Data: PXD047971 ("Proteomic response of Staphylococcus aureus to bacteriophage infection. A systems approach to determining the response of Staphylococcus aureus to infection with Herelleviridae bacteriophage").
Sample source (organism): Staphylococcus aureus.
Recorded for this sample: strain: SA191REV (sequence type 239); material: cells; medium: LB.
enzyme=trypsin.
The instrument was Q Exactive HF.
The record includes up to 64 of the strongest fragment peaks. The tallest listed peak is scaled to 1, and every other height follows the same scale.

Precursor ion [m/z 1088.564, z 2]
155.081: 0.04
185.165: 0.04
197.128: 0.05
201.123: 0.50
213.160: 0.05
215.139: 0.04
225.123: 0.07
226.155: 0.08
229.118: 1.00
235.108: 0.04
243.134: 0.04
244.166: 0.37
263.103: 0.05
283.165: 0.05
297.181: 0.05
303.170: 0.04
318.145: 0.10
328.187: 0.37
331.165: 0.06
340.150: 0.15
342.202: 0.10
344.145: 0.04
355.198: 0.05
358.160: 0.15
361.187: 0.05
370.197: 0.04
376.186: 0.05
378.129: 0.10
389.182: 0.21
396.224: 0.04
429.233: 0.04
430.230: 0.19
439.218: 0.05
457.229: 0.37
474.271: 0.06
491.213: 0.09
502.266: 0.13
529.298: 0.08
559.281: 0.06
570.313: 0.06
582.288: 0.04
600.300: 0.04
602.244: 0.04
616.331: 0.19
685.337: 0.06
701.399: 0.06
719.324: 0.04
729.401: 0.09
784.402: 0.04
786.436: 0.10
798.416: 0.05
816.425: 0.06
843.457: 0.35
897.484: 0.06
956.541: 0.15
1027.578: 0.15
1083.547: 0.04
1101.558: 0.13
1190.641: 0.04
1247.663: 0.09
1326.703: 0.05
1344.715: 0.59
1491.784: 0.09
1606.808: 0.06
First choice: DLVELDFPGYAIGGLSVGEPK
Confidence in the match: high
PTMs: none | Elemental formula: C100H154N22O32 | Calculated mass: 2175.1100 Da | Explained intensity: 82% | Backbone bonds with an ion: 16 of 20 | Protein match: Queuine tRNA-ribosyltransferase (tgt, P66904) | Order not shown by the fragments: D1-L2, G14-L15, G18-E19, P20-K21
Annotated peaks: PG internal (155.081), LV-CO internal (185.165), a2 (201.123), LV internal (213.160), EL-CO internal (215.139), EL-H2O internal (225.123), y2-H2O (226.155), b2 (229.118), YA internal (235.108), EL internal (243.134), y2 (244.166), DF internal (263.103), PGY internal (318.145), b3 (328.187), ELD-H2O internal (340.150), LVE internal (342.202), y3-H2O (355.198), ELD internal (358.160), LDF internal (376.186), PGYA internal (389.182), a4 (429.233), y4 (430.230), b4-H2O (439.218), b4 (457.229), PGYAI internal (502.266), y5 (529.298), b5 (570.313), y6 (616.331), b6 (685.337), y8 (786.436), y9 (843.457), y10 (956.541), y11 (1027.578), y12 (1190.641), y13 (1247.663), y14-H2O (1326.703), y14 (1344.715), y15 (1491.784), y16 (1606.808)